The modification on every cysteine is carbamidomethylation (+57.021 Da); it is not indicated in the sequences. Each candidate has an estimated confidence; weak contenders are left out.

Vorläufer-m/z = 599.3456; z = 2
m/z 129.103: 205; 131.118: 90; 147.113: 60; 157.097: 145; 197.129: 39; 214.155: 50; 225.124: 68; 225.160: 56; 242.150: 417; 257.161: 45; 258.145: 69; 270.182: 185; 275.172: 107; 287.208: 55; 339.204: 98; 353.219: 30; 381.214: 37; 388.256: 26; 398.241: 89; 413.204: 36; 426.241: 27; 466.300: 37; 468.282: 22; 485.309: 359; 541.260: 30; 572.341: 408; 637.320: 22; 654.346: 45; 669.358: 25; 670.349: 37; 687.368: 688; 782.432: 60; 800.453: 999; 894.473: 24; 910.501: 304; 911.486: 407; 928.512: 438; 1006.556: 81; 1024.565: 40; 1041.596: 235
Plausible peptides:
- GVLQIDSPLQK - near certain, 99%
Modified residues: none; Calculated mass: 1196.6765 Da; Intensity explained: 89%; Bond coverage: 9 of 10; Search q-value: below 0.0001; Protein: Pentatricopeptide repeat-containing protein 2, mitochondrial-like (LOC113504744, A0A7E5WRQ0); Precursor neutral mass: 1196.677 Da; Order taken from the database: G1-V2
Labelled peaks:
a2	129.103
y1	147.113
b2	157.097
int LQ-CO	214.155
int LQ	242.150
y2-H2O	257.161
y2-NH3	258.145
b3	270.182
y2	275.172
int PLQ	339.204
b4-NH3	381.214
y3	388.256
b4	398.241
int IDSP	413.204
y4-NH3	468.282
y4	485.309
y5	572.341
y6-H2O	669.358
y6-NH3	670.349
y6	687.368
y7	800.453
y8-H2O	910.501
y8-NH3	911.486
y8	928.512
y9-NH3	1024.565
y9	1041.596

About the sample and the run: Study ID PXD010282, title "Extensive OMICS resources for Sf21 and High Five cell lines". Species in the dataset: Spodoptera frugiperda and Trichoplusia ni. Conditions of this sample: strain: High Five; material: cells; extract: tryptic peptides, high pH reversed-phase prefractionated; method: MaxQuant Andromeda peak list, HCD FTMS. Protein cleavage by trypsin. The peak lists were processed by MaxQuant, which moves fragments of known charge to their 1+ m/z.